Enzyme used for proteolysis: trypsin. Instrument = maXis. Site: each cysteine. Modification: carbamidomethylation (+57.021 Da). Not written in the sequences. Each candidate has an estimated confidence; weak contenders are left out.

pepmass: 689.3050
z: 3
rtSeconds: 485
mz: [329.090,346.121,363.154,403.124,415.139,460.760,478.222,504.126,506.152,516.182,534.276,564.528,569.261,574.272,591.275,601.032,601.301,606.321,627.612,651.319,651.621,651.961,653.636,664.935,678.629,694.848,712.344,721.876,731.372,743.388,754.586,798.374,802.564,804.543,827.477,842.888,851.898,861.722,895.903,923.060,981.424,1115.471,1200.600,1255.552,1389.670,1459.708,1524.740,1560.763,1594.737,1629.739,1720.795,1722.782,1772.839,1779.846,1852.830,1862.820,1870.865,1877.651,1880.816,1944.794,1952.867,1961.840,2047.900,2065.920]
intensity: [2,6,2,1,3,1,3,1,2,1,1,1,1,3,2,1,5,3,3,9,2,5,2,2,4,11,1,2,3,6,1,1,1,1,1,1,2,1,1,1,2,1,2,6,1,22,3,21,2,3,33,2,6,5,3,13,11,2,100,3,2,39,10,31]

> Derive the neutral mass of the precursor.
(m/z − 1.00728) × 3 = 2064.893 Da.

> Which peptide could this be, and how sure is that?
NACCTASTSQELHKDTSR, high, 99%

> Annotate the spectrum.
b3-17 = 329.09; b3 = 346.12; y4 = 478.22; b4 = 506.15; y15^3+ = 574.27; y5 = 606.32; y16^3+ = 627.61; y11^2+ = 651.32; y12^2+ = 694.85; y6 = 743.39; y15-18^2+ = 851.90; y10 = 1200.60; y13 = 1459.71; y14 = 1560.76; y15 = 1720.80; y16-18 = 1862.82; y16 = 1880.82